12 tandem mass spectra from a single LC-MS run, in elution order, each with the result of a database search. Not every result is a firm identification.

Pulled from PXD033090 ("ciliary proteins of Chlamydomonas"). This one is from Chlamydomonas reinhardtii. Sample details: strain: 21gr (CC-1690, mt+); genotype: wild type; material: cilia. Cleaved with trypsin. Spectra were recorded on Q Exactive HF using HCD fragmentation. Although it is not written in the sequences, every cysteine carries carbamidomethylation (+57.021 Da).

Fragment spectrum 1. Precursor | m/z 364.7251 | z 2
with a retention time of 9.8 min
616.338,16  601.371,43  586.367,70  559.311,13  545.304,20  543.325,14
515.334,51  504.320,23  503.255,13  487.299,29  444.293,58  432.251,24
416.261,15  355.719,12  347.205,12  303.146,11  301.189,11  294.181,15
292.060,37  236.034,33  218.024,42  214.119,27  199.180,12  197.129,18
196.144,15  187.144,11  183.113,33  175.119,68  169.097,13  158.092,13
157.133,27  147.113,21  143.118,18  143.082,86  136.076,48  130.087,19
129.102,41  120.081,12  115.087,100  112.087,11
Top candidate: AAAAGLVR
How sure: 60%
Marked peaks:
616.338,16(unknown)  601.371,43(unknown)  586.367,70(y6)  559.311,13(unknown)  545.304,20(unknown)  543.325,14(unknown)
515.334,51(y5)  504.320,23(unknown)  503.255,13(unknown)  487.299,29(unknown)  444.293,58(y4)  432.251,24(unknown)
416.261,15(unknown)  355.719,12(prec-H2O^2)  347.205,12(unknown)  303.146,11(unknown)  301.189,11(unknown)  294.181,15(unknown)
292.060,37(unknown)  236.034,33(unknown)  218.024,42(unknown)  214.119,27(b3)  199.180,12(unknown)  197.129,18(unknown)
196.144,15(unknown)  187.144,11(unknown)  183.113,33(unknown)  175.119,68(y1)  169.097,13(unknown)  158.092,13(y1-NH3)
157.133,27(unknown)  147.113,21(unknown)  143.118,18(unknown)  143.082,86(b2)  136.076,48(unknown)  130.087,19(unknown)
129.102,41(unknown)  120.081,12(unknown)  115.087,100(a2)  112.087,11(Imm-R-NH3)

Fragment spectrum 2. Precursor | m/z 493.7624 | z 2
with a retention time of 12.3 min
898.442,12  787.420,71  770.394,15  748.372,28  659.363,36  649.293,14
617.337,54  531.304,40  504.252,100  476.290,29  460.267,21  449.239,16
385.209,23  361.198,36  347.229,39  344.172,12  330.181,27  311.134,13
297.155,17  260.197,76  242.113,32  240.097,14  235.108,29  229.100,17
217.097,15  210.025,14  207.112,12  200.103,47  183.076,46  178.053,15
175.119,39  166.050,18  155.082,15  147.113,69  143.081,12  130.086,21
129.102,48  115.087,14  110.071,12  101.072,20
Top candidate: AQQQAVWR
How sure: 99%
Calculated monoisotopic mass: 985.5094 Da
Intensity explained: 35%
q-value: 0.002
Marked peaks:
898.442,12(unknown)  787.420,71(y6)  770.394,15(y6-NH3)  748.372,28(unknown)  659.363,36(y5)  649.293,14(unknown)
617.337,54(unknown)  531.304,40(y4)  504.252,100(unknown)  476.290,29(unknown)  460.267,21(y3)  449.239,16(unknown)
385.209,23(unknown)  361.198,36(y2)  347.229,39(unknown)  344.172,12(y2-NH3)  330.181,27(y5^2)  311.134,13(b3-NH3)
297.155,17(unknown)  260.197,76(unknown)  242.113,32(unknown)  240.097,14(unknown)  235.108,29(unknown)  229.100,17(unknown)
217.097,15(unknown)  210.025,14(unknown)  207.112,12(unknown)  200.103,47(b2)  183.076,46(b2-NH3)  178.053,15(unknown)
175.119,39(y1)  166.050,18(unknown)  155.082,15(unknown)  147.113,69(unknown)  143.081,12(unknown)  130.086,21(unknown)
129.102,48(unknown)  115.087,14(unknown)  110.071,12(unknown)  101.072,20(Imm-Q)

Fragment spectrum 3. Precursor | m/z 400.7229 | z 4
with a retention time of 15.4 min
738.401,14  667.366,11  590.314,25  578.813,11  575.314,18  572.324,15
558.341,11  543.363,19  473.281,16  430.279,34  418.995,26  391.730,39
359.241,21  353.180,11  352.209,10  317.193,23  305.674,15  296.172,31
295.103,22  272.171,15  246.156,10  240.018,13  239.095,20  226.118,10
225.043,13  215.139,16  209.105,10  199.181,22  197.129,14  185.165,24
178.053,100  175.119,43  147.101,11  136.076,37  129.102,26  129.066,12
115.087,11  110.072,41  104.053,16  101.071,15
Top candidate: LPQHATTIAGHGQIR
How sure: 90%
Calculated monoisotopic mass: 1598.8641 Da
Intensity explained: 18%
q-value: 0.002
Marked peaks:
738.401,14(y7)  667.366,11(y6)  590.314,25(unknown)  578.813,11(unknown)  575.314,18(unknown)  572.324,15(unknown)
558.341,11(unknown)  543.363,19(unknown)  473.281,16(y4)  430.279,34(unknown)  418.995,26(unknown)  391.730,39(unknown)
359.241,21(unknown)  353.180,11(unknown)  352.209,10(unknown)  317.193,23(unknown)  305.674,15(y5^2)  296.172,31(unknown)
295.103,22(unknown)  272.171,15(unknown)  246.156,10(unknown)  240.018,13(unknown)  239.095,20(unknown)  226.118,10(unknown)
225.043,13(unknown)  215.139,16(unknown)  209.105,10(unknown)  199.181,22(unknown)  197.129,14(unknown)  185.165,24(unknown)
178.053,100(unknown)  175.119,43(y1)  147.101,11(unknown)  136.076,37(unknown)  129.102,26(unknown)  129.066,12(unknown)
115.087,11(unknown)  110.072,41(Imm-H)  104.053,16(unknown)  101.071,15(Imm-Q)

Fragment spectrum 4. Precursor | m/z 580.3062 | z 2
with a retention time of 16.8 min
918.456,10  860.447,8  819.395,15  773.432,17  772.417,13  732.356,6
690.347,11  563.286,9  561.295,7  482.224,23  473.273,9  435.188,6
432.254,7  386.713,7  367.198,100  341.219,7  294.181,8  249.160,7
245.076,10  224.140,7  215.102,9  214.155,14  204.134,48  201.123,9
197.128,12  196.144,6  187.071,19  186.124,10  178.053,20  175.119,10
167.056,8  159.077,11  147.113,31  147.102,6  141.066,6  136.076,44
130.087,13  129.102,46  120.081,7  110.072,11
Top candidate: QLVSGAGDGTVR
How sure: 75%
Could also be: GELSPTTPSAAK with an M+1 precursor 15%
Marked peaks, assuming the first:
918.456,10(y10)  860.447,8(unknown)  819.395,15(y9)  773.432,17(unknown)  772.417,13(unknown)  732.356,6(y8)
690.347,11(unknown)  563.286,9(unknown)  561.295,7(unknown)  482.224,23(unknown)  473.273,9(unknown)  435.188,6(unknown)
432.254,7(y4)  386.713,7(unknown)  367.198,100(unknown)  341.219,7(b3)  294.181,8(unknown)  249.160,7(unknown)
245.076,10(unknown)  224.140,7(b2-H2O)  215.102,9(unknown)  214.155,14(a2)  204.134,48(unknown)  201.123,9(unknown)
197.128,12(unknown)  196.144,6(unknown)  187.071,19(unknown)  186.124,10(unknown)  178.053,20(unknown)  175.119,10(y1)
167.056,8(unknown)  159.077,11(unknown)  147.113,31(unknown)  147.102,6(unknown)  141.066,6(unknown)  136.076,44(unknown)
130.087,13(unknown)  129.102,46(unknown)  120.081,7(unknown)  110.072,11(unknown)

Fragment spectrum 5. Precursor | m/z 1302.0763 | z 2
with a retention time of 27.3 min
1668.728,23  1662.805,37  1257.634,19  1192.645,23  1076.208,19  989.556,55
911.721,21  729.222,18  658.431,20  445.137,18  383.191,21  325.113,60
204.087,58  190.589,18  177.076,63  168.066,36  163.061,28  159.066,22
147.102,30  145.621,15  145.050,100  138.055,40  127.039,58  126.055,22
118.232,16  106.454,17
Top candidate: none found

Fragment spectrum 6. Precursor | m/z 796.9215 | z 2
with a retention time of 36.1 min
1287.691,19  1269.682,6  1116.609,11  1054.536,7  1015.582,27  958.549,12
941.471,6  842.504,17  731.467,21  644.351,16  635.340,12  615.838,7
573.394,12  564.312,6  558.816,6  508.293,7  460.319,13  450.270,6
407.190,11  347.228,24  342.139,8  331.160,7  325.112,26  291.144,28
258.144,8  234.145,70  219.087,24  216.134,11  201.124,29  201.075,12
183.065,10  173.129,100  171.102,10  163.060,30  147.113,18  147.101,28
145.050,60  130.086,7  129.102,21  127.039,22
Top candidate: no reliable match

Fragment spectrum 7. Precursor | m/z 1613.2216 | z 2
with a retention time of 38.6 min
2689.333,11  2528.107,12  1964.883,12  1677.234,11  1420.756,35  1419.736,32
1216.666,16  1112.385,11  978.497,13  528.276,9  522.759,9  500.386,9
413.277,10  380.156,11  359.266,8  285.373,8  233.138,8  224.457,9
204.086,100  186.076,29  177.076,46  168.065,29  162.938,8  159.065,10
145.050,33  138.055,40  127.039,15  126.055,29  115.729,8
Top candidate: not identified

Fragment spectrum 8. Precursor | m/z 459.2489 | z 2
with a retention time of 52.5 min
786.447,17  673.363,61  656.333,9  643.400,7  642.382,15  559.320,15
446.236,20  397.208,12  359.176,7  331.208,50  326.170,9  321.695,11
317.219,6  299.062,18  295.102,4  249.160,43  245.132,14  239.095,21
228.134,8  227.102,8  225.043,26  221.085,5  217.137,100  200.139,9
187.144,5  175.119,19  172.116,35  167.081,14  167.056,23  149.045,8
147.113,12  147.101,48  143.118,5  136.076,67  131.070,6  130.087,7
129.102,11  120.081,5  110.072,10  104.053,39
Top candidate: MINVQNAK
How sure: 75%
Marked peaks:
786.447,17(y7)  673.363,61(y6)  656.333,9(y6-NH3)  643.400,7(unknown)  642.382,15(unknown)  559.320,15(y5)
446.236,20(unknown)  397.208,12(unknown)  359.176,7(b3)  331.208,50(unknown)  326.170,9(unknown)  321.695,11(unknown)
317.219,6(unknown)  299.062,18(unknown)  295.102,4(unknown)  249.160,43(unknown)  245.132,14(b2)  239.095,21(unknown)
228.134,8(unknown)  227.102,8(unknown)  225.043,26(unknown)  221.085,5(unknown)  217.137,100(a2)  200.139,9(y2-H2O)
187.144,5(unknown)  175.119,19(unknown)  172.116,35(unknown)  167.081,14(unknown)  167.056,23(unknown)  149.045,8(unknown)
147.113,12(y1)  147.101,48(unknown)  143.118,5(unknown)  136.076,67(unknown)  131.070,6(unknown)  130.087,7(y1-NH3)
129.102,11(y1-H2O)  120.081,5(unknown)  110.072,10(unknown)  104.053,39(Imm-M)

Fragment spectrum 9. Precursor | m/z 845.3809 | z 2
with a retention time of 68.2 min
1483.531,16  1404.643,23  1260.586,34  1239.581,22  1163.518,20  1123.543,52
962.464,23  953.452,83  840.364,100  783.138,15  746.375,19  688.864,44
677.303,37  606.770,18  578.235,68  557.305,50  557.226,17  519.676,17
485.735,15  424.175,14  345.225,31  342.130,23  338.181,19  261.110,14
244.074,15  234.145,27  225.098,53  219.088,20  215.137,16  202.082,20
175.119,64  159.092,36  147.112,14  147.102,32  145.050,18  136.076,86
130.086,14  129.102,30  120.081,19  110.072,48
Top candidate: YSNSDGIIYVGCGER
How sure: 90%
Calculated monoisotopic mass: 1688.7464 Da
Intensity explained: 38%
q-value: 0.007
Marked peaks:
1483.531,16(unknown)  1404.643,23(unknown)  1260.586,34(unknown)  1239.581,22(unknown)  1163.518,20(unknown)  1123.543,52(y10)
962.464,23(unknown)  953.452,83(y8)  840.364,100(y7)  783.138,15(unknown)  746.375,19(unknown)  688.864,44(unknown)
677.303,37(y6)  606.770,18(unknown)  578.235,68(y5)  557.305,50(unknown)  557.226,17(unknown)  519.676,17(unknown)
485.735,15(unknown)  424.175,14(unknown)  345.225,31(unknown)  342.130,23(unknown)  338.181,19(unknown)  261.110,14(unknown)
244.074,15(unknown)  234.145,27(unknown)  225.098,53(unknown)  219.088,20(unknown)  215.137,16(unknown)  202.082,20(unknown)
175.119,64(y1)  159.092,36(unknown)  147.112,14(unknown)  147.102,32(unknown)  145.050,18(unknown)  136.076,86(Imm-Y)
130.086,14(unknown)  129.102,30(unknown)  120.081,19(unknown)  110.072,48(unknown)

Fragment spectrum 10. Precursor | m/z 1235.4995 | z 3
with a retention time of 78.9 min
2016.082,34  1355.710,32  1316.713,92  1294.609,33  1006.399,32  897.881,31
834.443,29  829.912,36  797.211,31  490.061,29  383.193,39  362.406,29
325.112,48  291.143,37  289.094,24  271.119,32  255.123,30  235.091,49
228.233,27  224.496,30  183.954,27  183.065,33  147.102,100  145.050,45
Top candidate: unassigned

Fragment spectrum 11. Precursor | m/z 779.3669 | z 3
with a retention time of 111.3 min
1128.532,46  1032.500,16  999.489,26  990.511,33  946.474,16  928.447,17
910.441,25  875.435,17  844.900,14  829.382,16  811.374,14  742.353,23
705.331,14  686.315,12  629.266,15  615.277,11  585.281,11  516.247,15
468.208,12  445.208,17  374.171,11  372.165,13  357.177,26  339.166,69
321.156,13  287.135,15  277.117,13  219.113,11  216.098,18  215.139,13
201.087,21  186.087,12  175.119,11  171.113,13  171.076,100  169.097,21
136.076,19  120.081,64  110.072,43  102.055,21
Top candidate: no reliable match

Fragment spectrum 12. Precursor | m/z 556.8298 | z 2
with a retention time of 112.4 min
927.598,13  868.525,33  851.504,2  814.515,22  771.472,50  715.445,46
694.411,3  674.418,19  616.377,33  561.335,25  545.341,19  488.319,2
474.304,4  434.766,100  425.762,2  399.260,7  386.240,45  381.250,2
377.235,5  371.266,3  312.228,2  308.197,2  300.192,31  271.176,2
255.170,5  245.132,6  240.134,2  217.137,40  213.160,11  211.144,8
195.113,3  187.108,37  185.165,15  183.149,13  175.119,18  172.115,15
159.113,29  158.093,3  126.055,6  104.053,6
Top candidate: MIPPLSSLVR
How sure: 98%
Calculated monoisotopic mass: 1111.6424 Da
Intensity explained: 59%
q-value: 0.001
Marked peaks:
927.598,13(unknown)  868.525,33(y8)  851.504,2(y8-NH3)  814.515,22(unknown)  771.472,50(y7)  715.445,46(unknown)
694.411,3(unknown)  674.418,19(y6)  616.377,33(unknown)  561.335,25(y5)  545.341,19(unknown)  488.319,2(unknown)
474.304,4(y4)  434.766,100(y8^2)  425.762,2(y8-H2O^2)  399.260,7(unknown)  386.240,45(y7^2)  381.250,2(unknown)
377.235,5(y7-H2O^2)  371.266,3(unknown)  312.228,2(unknown)  308.197,2(int. IPP)  300.192,31(unknown)  271.176,2(unknown)
255.170,5(unknown)  245.132,6(b2)  240.134,2(unknown)  217.137,40(a2)  213.160,11(int. LV)  211.144,8(int. IP)
195.113,3(int. PP)  187.108,37(unknown)  185.165,15(int. LV-CO)  183.149,13(int. IP-CO)  175.119,18(y1)  172.115,15(unknown)
159.113,29(unknown)  158.093,3(y1-NH3)  126.055,6(unknown)  104.053,6(Imm-M)
Looks chimeric with: SVLVVAGSLLR (2+), giving 187.108 -> b2, 300.192 -> b3, 399.260 -> b4, 488.319 -> y4, 545.341 -> y5, 616.377 -> y6, 715.445 -> y7, 814.515 -> y8, 927.598 -> y9